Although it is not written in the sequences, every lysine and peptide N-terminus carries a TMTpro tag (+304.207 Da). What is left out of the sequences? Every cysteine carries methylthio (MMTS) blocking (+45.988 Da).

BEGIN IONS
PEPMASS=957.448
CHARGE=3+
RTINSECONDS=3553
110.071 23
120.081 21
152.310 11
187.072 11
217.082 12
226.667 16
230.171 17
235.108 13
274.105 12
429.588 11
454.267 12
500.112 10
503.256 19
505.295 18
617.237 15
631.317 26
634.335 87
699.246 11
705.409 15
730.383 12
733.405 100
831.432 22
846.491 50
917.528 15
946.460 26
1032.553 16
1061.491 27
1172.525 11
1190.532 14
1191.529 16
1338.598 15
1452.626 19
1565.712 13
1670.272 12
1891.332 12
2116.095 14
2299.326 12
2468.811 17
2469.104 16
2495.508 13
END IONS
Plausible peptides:
1) AEEVLADGDTLDFEDDTVQSSGPR | 99%
Modifications: only the fixed ones; Elemental formula: C114[13C]7H189N29[15N]2O49; Matched intensity: 69%; Protein match: Leucine-rich repeat flightless-interacting protein 1 (LRRFIP1, Q32MZ4); Location: 667-690; Taxon: Homo sapiens; Measured neutral mass: 2869.322 Da; Termini: one end was not made by the enzyme
Peak identities:
b4: 733.405
b3: 634.335
b5: 846.491
y10: 1061.491
y9: 946.460
y6: 631.317
y8: 831.432
F immonium: 120.081
y5: 503.256
y13: 1452.626
b2: 505.295
y11 iso1: 1191.529
b7: 1032.553
a4: 705.409
b6: 917.528
y11: 1190.532
y14: 1565.712
int GDT: 274.105
int DT: 217.082
y7: 730.383
int AD: 187.072
y11-H2O: 1172.525

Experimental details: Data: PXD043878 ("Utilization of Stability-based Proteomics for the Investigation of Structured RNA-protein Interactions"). The sample was obtained from Homo sapiens. Conditions of this sample: strain: LNCaP; material: nuclear lysate. For digestion, trypsin was used. Instrument = Orbitrap Exploris 480; fragmentation = HCD.